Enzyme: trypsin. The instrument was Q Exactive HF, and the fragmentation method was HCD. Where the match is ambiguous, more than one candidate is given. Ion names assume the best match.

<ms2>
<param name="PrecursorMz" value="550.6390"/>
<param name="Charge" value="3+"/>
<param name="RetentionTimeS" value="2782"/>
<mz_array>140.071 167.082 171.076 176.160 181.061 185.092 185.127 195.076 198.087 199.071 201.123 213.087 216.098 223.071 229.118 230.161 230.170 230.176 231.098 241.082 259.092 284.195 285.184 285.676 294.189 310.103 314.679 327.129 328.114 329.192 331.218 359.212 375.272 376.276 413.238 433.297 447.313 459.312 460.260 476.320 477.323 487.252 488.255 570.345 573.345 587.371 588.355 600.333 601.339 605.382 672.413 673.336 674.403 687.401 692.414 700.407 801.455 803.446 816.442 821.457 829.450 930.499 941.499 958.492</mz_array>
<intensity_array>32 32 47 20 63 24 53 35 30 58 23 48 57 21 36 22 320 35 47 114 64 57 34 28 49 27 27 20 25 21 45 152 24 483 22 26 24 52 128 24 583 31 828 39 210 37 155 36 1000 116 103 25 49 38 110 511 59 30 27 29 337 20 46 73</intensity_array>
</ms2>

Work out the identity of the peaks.
internal SQ-H2O = 198.087, internal VE-CO = 201.123, internal SQ = 216.098, internal VE = 229.118, y2-H2O++ = 230.161, intact tag = 230.170, internal EE-CO = 231.098, internal EE-H2O = 241.082, internal EE = 259.092, y3-H2O++ = 294.189, a1 = 331.218, b1 = 359.212, y1 = 376.276, y2-H2O = 459.312, a2 = 460.260, y2 = 477.323, b2 = 488.255, a3 = 573.345, y3-H2O = 587.371, y3-NH3 = 588.355, b3 = 601.339, y3 = 605.382, a4 = 672.413, y4-H2O = 674.403, y4 = 692.414, b4 = 700.407, a5 = 801.455, y5-H2O = 803.446, y5 = 821.457, b5 = 829.450, a6 = 930.499, b6 = 958.492

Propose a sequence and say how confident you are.
(+229.16)-EELVEESQTK(+229.16), 99%

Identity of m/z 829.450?
The peak at m/z 829.450 is the ion b5, which here means the first 5 residues (EELVE), charge 1+.

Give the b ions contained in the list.
b1, b2, b3, b4, b5 and b6.

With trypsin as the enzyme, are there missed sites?
There are none.

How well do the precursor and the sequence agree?
The error is +1.6 ppm, given a calculated m/z of 550.6381.